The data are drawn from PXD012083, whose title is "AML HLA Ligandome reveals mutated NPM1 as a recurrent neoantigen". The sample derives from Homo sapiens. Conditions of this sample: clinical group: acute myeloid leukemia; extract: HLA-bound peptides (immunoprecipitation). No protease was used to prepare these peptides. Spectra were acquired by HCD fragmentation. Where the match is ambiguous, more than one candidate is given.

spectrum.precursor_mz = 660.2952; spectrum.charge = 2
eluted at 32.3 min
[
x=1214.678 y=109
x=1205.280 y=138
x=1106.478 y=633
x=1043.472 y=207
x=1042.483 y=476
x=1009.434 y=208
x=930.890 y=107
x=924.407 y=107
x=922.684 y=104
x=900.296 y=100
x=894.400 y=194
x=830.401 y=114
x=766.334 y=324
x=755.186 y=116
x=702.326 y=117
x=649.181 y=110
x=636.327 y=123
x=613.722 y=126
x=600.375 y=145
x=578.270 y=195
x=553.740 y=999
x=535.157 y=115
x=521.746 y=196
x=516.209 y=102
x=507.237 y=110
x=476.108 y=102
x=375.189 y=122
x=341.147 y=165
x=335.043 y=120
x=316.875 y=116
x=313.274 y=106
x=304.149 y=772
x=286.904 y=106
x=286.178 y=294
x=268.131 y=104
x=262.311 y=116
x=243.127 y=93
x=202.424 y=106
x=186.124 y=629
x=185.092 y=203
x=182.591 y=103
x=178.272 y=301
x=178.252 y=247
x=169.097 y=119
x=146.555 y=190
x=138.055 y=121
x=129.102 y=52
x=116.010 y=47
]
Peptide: NVPDQGMAGM[Oxidation]QR
ID confidence: firm
Alternatives: none
Modified residues: oxidation on M10; Formula: C51H86N18O19S2; Theoretical neutral mass: 1318.5758 Da; Precursor mass error: +0.0 ppm; Explained intensity: 44%; Backbone bonds with an ion: 6 of 11; Neutral mass: 1318.576 Da
Matched peaks:
[
x=1214.678 y=109 = none
x=1205.280 y=138 = none
x=1106.478 y=633 = y10
x=1043.472 y=207 = none
x=1042.483 y=476 = y10-CH4SO
x=1009.434 y=208 = y9
x=930.890 y=107 = none
x=924.407 y=107 = none
x=922.684 y=104 = none
x=900.296 y=100 = none
x=894.400 y=194 = y8
x=830.401 y=114 = y8-CH4SO
x=766.334 y=324 = y7
x=755.186 y=116 = none
x=702.326 y=117 = none
x=649.181 y=110 = none
x=636.327 y=123 = none
x=613.722 y=126 = none
x=600.375 y=145 = none
x=578.270 y=195 = y5
x=553.740 y=999 = y10²⁺
x=535.157 y=115 = none
x=521.746 y=196 = y10-CH4SO²⁺
x=516.209 y=102 = none
x=507.237 y=110 = y4
x=476.108 y=102 = none
x=375.189 y=122 = none
x=341.147 y=165 = internal PDQ
x=335.043 y=120 = none
x=316.875 y=116 = none
x=313.274 y=106 = none
x=304.149 y=772 = none
x=286.904 y=106 = none
x=286.178 y=294 = none
x=268.131 y=104 = none
x=262.311 y=116 = none
x=243.127 y=93 = none
x=202.424 y=106 = none
x=186.124 y=629 = a2
x=185.092 y=203 = none
x=182.591 y=103 = none
x=178.272 y=301 = none
x=178.252 y=247 = none
x=169.097 y=119 = none
x=146.555 y=190 = none
x=138.055 y=121 = none
x=129.102 y=52 = none
x=116.010 y=47 = none
]